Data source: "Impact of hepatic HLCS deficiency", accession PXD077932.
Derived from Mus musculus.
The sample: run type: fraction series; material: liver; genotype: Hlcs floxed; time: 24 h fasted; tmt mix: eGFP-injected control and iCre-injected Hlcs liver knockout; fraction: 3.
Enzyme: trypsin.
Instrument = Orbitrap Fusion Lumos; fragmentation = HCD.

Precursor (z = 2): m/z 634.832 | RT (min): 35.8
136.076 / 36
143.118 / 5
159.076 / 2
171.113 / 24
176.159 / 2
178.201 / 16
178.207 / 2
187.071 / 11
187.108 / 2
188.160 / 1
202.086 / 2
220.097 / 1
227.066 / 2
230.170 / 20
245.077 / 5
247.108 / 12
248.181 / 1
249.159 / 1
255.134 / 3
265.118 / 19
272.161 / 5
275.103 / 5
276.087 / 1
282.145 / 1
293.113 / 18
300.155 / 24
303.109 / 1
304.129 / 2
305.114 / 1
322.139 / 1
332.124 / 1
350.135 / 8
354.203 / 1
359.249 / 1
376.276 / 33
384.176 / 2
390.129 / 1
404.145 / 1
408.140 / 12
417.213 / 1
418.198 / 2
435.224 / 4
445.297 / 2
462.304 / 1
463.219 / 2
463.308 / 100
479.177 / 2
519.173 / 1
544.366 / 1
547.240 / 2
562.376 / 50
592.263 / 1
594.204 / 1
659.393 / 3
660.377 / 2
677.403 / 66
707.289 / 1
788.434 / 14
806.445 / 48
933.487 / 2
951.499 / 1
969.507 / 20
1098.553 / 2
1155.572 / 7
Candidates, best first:
1. LGEYEDVSK(+229.16): 0.99
PTMs: a TMT 6/10/11-plex tag on K9
Elemental formula: C53[13C]4H90N11[15N]O20
Monoisotopic mass: 1267.6499 Da
Share of listed intensity explained: 90%
Bonds covered: 8 of 8
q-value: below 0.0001
From protein: Tubulin-folding cofactor B (Tbcb, Q9D1E6)
Protein positions: 95-103
Organism: Mus musculus
Neutral mass: 1267.649 Da
Order not shown by the fragments: none
What each peak is: 136.076 -> imm. Y, 143.118 -> a2, 159.076 -> int GE-CO, 171.113 -> b2, 187.071 -> int GE, 187.108 -> int VS, 227.066 -> int ED-H2O, 230.170 -> cleaved tag, 245.077 -> int ED, 265.118 -> int EY-CO, 272.161 -> a3, 275.103 -> int EY-H2O, 282.145 -> b3-H2O, 293.113 -> int EY, 300.155 -> b3, 332.124 -> int GEY-H2O, 350.135 -> int GEY, 359.249 -> y1-NH3, 376.276 -> y1, 390.129 -> int YED-H2O, 408.140 -> int YED, 435.224 -> a4, 445.297 -> y2-H2O, 463.219 -> b4, 463.308 -> y2, 479.177 -> int GEYE, 544.366 -> y3-H2O, 562.376 -> y3, 592.263 -> b5, 659.393 -> y4-H2O, 660.377 -> y4-NH3, 677.403 -> y4, 707.289 -> b6, 788.434 -> y5-H2O, 806.445 -> y5, 951.499 -> y6-H2O, 969.507 -> y6, 1098.553 -> y7, 1155.572 -> y8